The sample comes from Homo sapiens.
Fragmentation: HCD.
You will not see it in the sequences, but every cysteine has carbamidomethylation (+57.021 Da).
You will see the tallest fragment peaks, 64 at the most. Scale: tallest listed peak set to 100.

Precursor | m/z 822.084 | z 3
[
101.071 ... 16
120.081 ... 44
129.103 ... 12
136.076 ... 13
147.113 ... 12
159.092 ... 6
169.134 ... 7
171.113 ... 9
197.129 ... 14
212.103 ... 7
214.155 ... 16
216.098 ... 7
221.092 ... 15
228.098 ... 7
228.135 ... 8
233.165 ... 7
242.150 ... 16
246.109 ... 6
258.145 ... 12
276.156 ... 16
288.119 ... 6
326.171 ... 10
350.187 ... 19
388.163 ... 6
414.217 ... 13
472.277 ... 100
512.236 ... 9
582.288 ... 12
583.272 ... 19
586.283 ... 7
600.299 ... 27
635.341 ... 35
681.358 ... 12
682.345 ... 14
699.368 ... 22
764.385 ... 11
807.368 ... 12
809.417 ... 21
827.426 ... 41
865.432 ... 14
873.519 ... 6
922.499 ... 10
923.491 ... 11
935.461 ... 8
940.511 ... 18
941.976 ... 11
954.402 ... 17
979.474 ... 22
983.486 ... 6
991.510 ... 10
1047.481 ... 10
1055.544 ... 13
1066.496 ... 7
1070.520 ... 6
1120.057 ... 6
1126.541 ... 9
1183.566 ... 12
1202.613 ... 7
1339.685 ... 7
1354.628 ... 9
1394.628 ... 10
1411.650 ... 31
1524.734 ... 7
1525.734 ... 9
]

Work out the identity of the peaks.
y1 +K = 147.113; y2 +E = 276.156; y4 +PV = 472.277; y5 +Y = 635.341; y6 +E = 764.385; y7 +T = 865.432; y8 +N = 979.474; y9 +F = 1126.541; y10 +G = 1183.566; y12 +GN = 1354.628; y13 +G = 1411.650; y14 +L = 1524.734; b2 +QL = 242.150; b6 = 600.299; b7 +V = 699.368; b8 +Q = 827.426; b9 +I = 940.511; y1-H2O = 129.103; y2-H2O = 258.145; y13-NH3 = 1394.628; b5-NH3 = 512.236; b6-H2O = 582.288; b6-NH3 = 583.272; b7-H2O = 681.358; b7-NH3 = 682.345; b8-H2O = 809.417; b9-H2O = 922.499; b9-NH3 = 923.491; a1 = 101.071; a2 = 214.155; internal PV-CO = 169.134; internal AV = 171.113; internal PV = 197.129; internal NT = 216.098; internal VQ = 228.135; internal ATD = 288.119; internal PVE = 326.171; immonium F = 120.081; immonium Y = 136.076; y14 M+1 = 1525.734

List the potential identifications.
QLATDAVQILGGNGFNTEYPVEK
Probability: 0.99

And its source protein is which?
Medium-chain specific acyl-CoA dehydrogenase, mitochondrial (ACADM, P11310), residues 367 to 389.

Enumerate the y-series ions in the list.
y1, y2, y4, y5, y6, y7, y8, y9, y10, y12, y13 and y14.